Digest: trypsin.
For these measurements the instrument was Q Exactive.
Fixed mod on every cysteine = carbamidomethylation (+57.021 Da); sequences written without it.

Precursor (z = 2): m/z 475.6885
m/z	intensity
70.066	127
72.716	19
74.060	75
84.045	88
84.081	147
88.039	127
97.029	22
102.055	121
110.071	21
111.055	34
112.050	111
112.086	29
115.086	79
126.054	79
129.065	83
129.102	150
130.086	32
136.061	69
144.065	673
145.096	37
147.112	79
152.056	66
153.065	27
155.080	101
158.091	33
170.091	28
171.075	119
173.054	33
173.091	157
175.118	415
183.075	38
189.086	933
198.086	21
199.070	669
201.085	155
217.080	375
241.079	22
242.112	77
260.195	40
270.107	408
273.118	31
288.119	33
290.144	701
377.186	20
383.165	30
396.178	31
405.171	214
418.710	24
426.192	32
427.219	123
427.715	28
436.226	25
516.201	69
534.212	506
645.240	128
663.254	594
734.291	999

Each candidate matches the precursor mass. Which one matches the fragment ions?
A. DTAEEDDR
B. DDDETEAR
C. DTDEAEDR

A, that is, DTAEEDDR.

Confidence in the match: very high
Ions assigned: 175.118 y1, 290.144 y2, 405.171 y3, 534.212 y4, 663.254 y5, 734.291 y6, 217.080 b2, 288.119 b3, 158.091 y1-NH3, 273.118 y2-NH3, 516.201 y4-H2O, 645.240 y5-H2O, 199.070 b2-H2O, 270.107 b3-H2O, 88.039 a1, 189.086 a2, 145.096 internal TA-CO, 155.080 internal TA-H2O, 173.091 internal TA, 183.075 internal AE-H2O, 201.085 internal AE, 74.060 immonium T, 84.045 immonium E-H2O, 102.055 immonium E, 112.086 immonium R-NH3